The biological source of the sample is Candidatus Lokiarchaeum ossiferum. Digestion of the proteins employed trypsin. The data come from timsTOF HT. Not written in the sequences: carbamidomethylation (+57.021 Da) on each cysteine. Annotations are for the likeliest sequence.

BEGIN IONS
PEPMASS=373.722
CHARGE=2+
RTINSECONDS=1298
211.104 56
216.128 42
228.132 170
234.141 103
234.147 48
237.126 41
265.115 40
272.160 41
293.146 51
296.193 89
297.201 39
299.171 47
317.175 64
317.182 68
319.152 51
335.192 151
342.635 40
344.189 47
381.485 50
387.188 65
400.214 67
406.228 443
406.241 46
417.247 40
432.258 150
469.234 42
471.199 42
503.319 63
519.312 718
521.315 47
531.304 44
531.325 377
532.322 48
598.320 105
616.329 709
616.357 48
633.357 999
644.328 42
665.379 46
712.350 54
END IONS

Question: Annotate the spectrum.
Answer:
* 633.357 = y6
* 519.312 = y5
* 616.329 = y6-NH3
* 406.228 = y4
* 228.132 = b2
* 335.192 = y3
* 317.182 = y6²⁺
* 211.104 = b2-NH3
* 234.147 = y2
* 299.171 = internal NLA

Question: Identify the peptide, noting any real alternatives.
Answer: LNLATSK (prob. 99%)

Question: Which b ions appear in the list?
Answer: b2.

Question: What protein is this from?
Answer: 50S ribosomal protein L18e (NEF87_004043, A0ABY6HW51), residues 50 to 56.

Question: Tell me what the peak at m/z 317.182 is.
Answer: The ion at m/z 317.182 is y6²⁺, corresponding to the last 6 residues (NLATSK), charge 2+.